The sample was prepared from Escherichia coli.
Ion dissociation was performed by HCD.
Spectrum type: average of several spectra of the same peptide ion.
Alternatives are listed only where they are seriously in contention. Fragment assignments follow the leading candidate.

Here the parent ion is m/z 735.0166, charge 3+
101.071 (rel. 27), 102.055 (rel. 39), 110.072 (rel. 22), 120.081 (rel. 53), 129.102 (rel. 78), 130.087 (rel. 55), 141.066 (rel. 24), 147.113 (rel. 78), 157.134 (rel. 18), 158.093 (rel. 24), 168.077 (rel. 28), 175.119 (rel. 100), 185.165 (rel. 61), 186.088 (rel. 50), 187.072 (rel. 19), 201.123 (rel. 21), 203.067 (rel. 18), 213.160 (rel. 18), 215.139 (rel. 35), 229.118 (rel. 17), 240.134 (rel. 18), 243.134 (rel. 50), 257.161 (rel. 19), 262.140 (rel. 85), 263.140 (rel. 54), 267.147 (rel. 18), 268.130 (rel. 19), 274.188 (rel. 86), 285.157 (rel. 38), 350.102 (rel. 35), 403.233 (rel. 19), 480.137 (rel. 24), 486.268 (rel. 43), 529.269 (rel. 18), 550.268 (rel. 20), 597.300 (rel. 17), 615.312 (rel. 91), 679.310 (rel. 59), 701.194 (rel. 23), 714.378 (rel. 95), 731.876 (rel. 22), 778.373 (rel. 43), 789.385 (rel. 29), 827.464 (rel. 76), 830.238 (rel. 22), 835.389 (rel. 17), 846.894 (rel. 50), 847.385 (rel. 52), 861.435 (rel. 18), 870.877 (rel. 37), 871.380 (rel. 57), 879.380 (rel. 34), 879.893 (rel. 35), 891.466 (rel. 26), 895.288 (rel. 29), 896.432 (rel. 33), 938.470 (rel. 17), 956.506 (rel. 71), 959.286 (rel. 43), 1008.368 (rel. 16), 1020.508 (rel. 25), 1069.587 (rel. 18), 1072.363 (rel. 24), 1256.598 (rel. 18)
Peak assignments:
- 101.071: a1
- 102.055: imm. E
- 120.081: imm. F
- 129.102: y1-H2O
- 130.087: y1-NH3
- 147.113: y1
- 158.093: a2
- 168.077: b2-H2O
- 186.088: b2
- 257.161: a3
- 262.140: y2
- 267.147: b3-H2O
- 268.130: b3-NH3
- 285.157: b3
Hits:
1. QGVLEEFGVTMIGATADAIDK with a potassium ion in place of a proton (+37.956 Da); the site is not settled | 60%